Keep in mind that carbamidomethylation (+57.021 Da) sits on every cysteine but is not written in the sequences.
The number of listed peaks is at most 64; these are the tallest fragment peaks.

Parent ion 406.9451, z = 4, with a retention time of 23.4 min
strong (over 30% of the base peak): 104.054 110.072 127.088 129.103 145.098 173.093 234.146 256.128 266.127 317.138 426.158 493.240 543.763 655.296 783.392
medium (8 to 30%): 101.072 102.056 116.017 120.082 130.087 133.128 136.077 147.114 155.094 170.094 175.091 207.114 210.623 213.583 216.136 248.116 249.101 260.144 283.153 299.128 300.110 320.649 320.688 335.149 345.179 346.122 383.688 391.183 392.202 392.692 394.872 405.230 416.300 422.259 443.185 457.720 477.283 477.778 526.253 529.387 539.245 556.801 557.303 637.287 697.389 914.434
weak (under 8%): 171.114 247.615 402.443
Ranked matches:
  HQCITAMKEYESK [99%]
Modified residues: only the fixed ones; Theoretical neutral mass: 1623.7385 Da; Precursor mass error: +7.9 ppm; Source protein: Nuclear pore complex protein Nup98-Nup96 (NUP98, P52948); Position in protein: 186-198; Precursor neutral mass: 1623.751 Da; Order not shown by the fragments: H1-Q2, Y10-E11
Annotation:
101.072 → Imm-Q
102.056 → Imm-E
104.054 → Imm-M
110.072 → Imm-H
129.103 → y1-H2O
130.087 → y1-NH3
136.077 → Imm-Y
147.114 → y1
173.093 → y3-H2O^2
213.583 → b3^2
216.136 → y2-H2O
234.146 → y2
248.116 → b2-H2O
249.101 → b2-NH3
260.144 → internal MK
266.127 → b2
320.649 → b5^2
345.179 → y3-H2O
383.688 → y6-NH3^2
392.202 → y6^2
402.443 → parent-H2O^4
426.158 → b3
457.720 → y7^2
493.240 → y8^2
526.253 → y4
539.245 → b4
543.763 → y9^2
637.287 → y5-H2O
655.296 → y5
783.392 → y6
914.434 → y7

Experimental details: Species of origin: Homo sapiens. Sample conditions: extract: whole proteome; method: triplex SILAC (light/medium/heavy), basic reversed-phase fractionation, Q Exactive; silac mix: light DMSO, medium lenalidomide 1 uM, heavy lenalidomide 10 uM; fraction: 17. Digested with trypsin. Peptides were fragmented with HCD.